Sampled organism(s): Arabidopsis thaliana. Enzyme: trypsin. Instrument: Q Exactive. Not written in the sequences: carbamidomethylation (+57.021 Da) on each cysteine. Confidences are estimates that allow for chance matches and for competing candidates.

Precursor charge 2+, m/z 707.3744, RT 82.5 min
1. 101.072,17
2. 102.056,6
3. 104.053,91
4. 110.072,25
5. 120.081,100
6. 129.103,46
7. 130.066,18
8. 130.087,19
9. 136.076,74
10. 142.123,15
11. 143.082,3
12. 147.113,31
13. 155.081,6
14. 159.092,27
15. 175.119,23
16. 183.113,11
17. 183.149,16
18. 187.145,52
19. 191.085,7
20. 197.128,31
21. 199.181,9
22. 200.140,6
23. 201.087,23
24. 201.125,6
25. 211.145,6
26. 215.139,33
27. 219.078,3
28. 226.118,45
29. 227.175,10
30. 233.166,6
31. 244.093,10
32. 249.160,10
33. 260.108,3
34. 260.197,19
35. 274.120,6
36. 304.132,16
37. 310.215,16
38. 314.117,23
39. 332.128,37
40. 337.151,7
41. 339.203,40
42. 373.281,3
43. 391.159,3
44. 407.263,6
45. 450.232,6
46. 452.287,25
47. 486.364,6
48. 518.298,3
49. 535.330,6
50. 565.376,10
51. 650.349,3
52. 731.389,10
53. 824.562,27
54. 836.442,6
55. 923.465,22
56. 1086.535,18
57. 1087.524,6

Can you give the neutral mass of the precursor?
1412.734 Da [(m/z − 1.00728) × 2].

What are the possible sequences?
LTIYSWDQFLK
Estimated confidence: near certain

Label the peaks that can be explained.
101.072 imm(Q) | 120.081 imm(F) | 129.103 y1-H2O | 130.087 y1-NH3 | 136.076 imm(Y) | 147.113 y1 | 159.092 imm(W) | 187.145 a2 | 197.128 b2-H2O | 215.139 b2 | 244.093 int. DQ | 260.197 y2 | 274.120 int. SW | 310.215 b3-H2O | 391.159 int. DQF | 407.263 y3 | 518.298 y4-NH3 | 535.330 y4 | 650.349 y5 | 836.442 y6 | 923.465 y7 | 1086.535 y8